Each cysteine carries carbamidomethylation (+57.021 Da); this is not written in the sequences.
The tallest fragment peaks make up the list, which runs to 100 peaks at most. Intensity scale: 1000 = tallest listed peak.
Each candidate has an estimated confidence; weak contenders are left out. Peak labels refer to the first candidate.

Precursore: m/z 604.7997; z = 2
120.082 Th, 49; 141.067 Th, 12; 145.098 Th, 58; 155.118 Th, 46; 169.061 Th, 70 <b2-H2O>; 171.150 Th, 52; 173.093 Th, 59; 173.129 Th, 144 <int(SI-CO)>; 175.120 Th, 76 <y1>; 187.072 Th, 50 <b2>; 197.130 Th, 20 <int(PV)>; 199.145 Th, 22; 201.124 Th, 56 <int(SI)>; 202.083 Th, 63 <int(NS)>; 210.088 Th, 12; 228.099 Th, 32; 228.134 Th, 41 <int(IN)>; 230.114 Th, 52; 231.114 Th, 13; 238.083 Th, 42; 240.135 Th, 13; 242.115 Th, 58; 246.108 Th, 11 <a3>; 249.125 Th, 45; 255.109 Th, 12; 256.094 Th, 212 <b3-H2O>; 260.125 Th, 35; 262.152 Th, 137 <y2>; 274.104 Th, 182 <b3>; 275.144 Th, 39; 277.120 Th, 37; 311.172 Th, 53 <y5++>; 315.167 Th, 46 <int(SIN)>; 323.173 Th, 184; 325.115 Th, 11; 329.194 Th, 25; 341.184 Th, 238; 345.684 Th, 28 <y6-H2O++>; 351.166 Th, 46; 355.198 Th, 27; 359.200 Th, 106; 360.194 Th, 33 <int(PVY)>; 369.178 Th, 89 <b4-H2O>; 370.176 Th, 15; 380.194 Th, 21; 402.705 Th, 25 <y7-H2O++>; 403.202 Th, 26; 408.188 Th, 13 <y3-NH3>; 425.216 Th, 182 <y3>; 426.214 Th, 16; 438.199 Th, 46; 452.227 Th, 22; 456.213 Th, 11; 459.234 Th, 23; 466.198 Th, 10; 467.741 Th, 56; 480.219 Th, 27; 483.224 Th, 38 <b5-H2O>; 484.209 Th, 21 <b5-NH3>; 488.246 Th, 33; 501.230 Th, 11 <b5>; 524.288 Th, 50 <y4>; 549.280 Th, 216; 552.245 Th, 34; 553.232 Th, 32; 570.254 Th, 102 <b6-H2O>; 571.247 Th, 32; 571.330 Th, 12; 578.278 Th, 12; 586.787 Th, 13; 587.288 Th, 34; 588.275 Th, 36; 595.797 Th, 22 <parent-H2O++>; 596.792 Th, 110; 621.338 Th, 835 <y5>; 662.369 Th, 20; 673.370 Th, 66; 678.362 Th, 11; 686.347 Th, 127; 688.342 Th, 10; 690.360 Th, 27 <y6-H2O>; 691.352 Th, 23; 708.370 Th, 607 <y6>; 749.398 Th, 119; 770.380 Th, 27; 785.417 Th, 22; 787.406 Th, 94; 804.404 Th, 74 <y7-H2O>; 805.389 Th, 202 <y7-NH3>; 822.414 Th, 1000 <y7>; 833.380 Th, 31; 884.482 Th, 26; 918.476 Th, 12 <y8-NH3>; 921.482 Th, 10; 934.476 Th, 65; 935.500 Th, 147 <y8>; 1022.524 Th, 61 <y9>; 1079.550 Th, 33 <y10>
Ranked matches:
  Q[Deamidated]GSINSPVYSR, secure
Modified residues: deamidation on Q1 | Molecular formula: C51H81N15O19 | Calculated monoisotopic mass: 1207.5833 Da | Error: +1.3 ppm | Matched intensity: 63% | Bonds covered: 10 of 10 | Protein match: Actin-binding LIM protein 1 (ABLIM1, O14639) | Protein positions: 453-463 | Protein's organism: Homo sapiens

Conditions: organism=Homo sapiens. For these spectra the fragmentation method was HCD.